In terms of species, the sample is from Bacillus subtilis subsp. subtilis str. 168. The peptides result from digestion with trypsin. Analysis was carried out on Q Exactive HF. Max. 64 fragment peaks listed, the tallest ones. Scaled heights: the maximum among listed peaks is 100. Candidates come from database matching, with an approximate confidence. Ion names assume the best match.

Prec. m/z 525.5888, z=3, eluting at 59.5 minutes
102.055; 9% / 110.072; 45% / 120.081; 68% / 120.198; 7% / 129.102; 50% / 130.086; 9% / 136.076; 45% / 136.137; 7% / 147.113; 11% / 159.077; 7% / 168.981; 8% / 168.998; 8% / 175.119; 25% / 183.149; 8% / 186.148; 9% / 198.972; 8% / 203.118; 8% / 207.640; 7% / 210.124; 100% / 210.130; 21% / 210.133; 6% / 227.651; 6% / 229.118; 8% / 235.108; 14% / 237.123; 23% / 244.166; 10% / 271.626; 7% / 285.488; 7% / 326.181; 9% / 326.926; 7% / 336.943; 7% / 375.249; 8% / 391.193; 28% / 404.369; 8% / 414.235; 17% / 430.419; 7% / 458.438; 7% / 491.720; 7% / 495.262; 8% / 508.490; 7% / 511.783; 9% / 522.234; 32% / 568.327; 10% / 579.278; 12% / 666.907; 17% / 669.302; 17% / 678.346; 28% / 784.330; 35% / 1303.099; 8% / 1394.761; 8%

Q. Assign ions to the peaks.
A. 102.055 (imm E), 120.081 (imm F), 136.076 (imm Y), 175.119 (y1+), 237.123 (a2+), 391.193 (y3+), 414.235 (int. KDAV), 522.234 (y4+), 579.278 (b5+), 669.302 (y5+), 678.346 (b6+), 784.330 (y6+)

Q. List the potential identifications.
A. TYKDAVIDFMSER, probability 99%

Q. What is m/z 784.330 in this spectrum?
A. Peak at m/z 784.330, assigned y6+: the last 6 residues (DFMSER), charge 1+.

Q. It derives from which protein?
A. Aerobic glycerol-3-phosphate dehydrogenase (glpD, P18158), residues 515 to 527.

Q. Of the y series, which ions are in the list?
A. y1, y3, y4, y5 and y6.

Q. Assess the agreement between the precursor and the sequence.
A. Error 0.0 ppm vs. calculated m/z 525.5888.